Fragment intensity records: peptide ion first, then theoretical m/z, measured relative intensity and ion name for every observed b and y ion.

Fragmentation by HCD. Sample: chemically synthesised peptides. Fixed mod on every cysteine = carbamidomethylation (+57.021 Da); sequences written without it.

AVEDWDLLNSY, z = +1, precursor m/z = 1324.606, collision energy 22
m/z: 1154.50; int: 5; id: y9 / m/z: 1143.53; int: 52; id: b10
m/z: 1056.50; int: 39; id: b9 / m/z: 1025.46; int: 3; id: y8
m/z: 942.46; int: 100; id: b8 / m/z: 910.43; int: 7; id: y7
m/z: 829.37; int: 71; id: b7 / m/z: 724.35; int: 8; id: y6
m/z: 716.29; int: 26; id: b6 / m/z: 609.32; int: 11; id: y5
m/z: 601.26; int: 9; id: b5 / m/z: 496.24; int: 2; id: y4
m/z: 415.18; int: 4; id: b4 / m/z: 383.16; int: 3; id: y3

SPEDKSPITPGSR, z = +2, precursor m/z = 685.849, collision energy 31
m/z: 1186.61; int: 13; id: y11 / m/z: 1057.56; int: 19; id: y10
m/z: 955.47; int: 10; id: b9 / m/z: 942.54; int: 20; id: y9
m/z: 814.44; int: 82; id: y8 / m/z: 727.41; int: 100; id: y7
m/z: 644.29; int: 37; id: b6 / m/z: 642.33; int: 21; id: y12++
m/z: 593.81; int: 6; id: y11++ / m/z: 557.26; int: 36; id: b5
m/z: 529.29; int: 9; id: y10++ / m/z: 517.27; int: 15; id: y5
m/z: 471.77; int: 10; id: y9++ / m/z: 429.16; int: 36; id: b4
m/z: 416.23; int: 39; id: y4 / m/z: 314.13; int: 16; id: b3
m/z: 185.09; int: 15; id: b2 / m/z: 175.12; int: 10; id: y1

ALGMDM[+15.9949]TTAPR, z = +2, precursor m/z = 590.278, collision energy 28
m/z: 995.43; int: 100; id: y9 / m/z: 938.41; int: 12; id: y8
m/z: 908.39; int: 2; id: b9 / m/z: 837.35; int: 2; id: b8
m/z: 807.37; int: 56; id: y7 / m/z: 692.34; int: 19; id: y6
m/z: 554.76; int: 33; id: y10++ / m/z: 545.30; int: 31; id: y5
m/z: 498.22; int: 35; id: y9++ / m/z: 488.22; int: 5; id: b5
m/z: 469.71; int: 15; id: y8++ / m/z: 444.26; int: 24; id: y4
m/z: 404.19; int: 13; id: y7++ / m/z: 373.19; int: 4; id: b4
m/z: 346.67; int: 3; id: y6++ / m/z: 343.21; int: 26; id: y3
m/z: 272.17; int: 46; id: y2 / m/z: 242.15; int: 43; id: b3
m/z: 185.13; int: 50; id: b2 / m/z: 175.12; int: 4; id: y1

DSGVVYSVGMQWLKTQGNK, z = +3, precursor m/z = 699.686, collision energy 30
m/z: 1476.76; int: 6; id: y13 / m/z: 1290.66; int: 17; id: y11
m/z: 1233.64; int: 5; id: y10 / m/z: 1102.60; int: 22; id: y9
m/z: 948.00; int: 16; id: y17++ / m/z: 919.49; int: 12; id: y16++
m/z: 869.95; int: 100; id: y15++ / m/z: 820.42; int: 86; id: y14++
m/z: 738.89; int: 54; id: y13++ / m/z: 695.37; int: 16; id: y12++
m/z: 645.83; int: 26; id: y11++ / m/z: 617.32; int: 4; id: y10++
m/z: 551.80; int: 5; id: y9++ / m/z: 458.22; int: 17; id: b5
m/z: 446.24; int: 12; id: y4 / m/z: 359.16; int: 73; id: b4
m/z: 260.09; int: 54; id: b3 / m/z: 203.07; int: 18; id: b2

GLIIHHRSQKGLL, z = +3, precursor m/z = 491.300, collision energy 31
m/z: 1075.61; int: 2; id: y9 / m/z: 938.55; int: 14; id: y8
m/z: 801.49; int: 4; id: y7 / m/z: 671.40; int: 9; id: b6
m/z: 670.90; int: 16; id: b12++ / m/z: 651.39; int: 84; id: y11++
m/z: 614.36; int: 11; id: b11++ / m/z: 594.85; int: 90; id: y10++
m/z: 585.85; int: 26; id: b10++ / m/z: 538.31; int: 100; id: y9++
m/z: 534.34; int: 5; id: b5 / m/z: 469.78; int: 33; id: y8++
m/z: 430.30; int: 3; id: y4 / m/z: 401.25; int: 6; id: y7++
m/z: 284.20; int: 22; id: b3 / m/z: 245.19; int: 2; id: y2
m/z: 171.11; int: 19; id: b2 / m/z: 132.10; int: 10; id: y1

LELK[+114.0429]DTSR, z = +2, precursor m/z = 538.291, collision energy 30
m/z: 962.49; int: 25; id: y7 / m/z: 833.45; int: 100; id: y6
m/z: 720.36; int: 60; id: y5 / m/z: 713.38; int: 2; id: b5
m/z: 598.36; int: 4; id: b4 / m/z: 478.23; int: 51; id: y4
m/z: 417.23; int: 79; id: y6++ / m/z: 363.20; int: 19; id: y3
m/z: 360.69; int: 7; id: y5++ / m/z: 356.22; int: 7; id: b3
m/z: 262.15; int: 6; id: y2 / m/z: 243.13; int: 71; id: b2
m/z: 175.12; int: 5; id: y1

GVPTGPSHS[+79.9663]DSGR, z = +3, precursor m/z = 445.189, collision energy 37
m/z: 601.20; int: 15; id: y5 / m/z: 540.71; int: 26; id: y10++
m/z: 490.19; int: 52; id: y9++ / m/z: 461.67; int: 23; id: y8++
m/z: 434.20; int: 32; id: y4 / m/z: 369.63; int: 43; id: y6++
m/z: 319.17; int: 100; id: y3 / m/z: 232.14; int: 14; id: y2
m/z: 175.12; int: 84; id: y1 / m/z: 157.10; int: 42; id: b2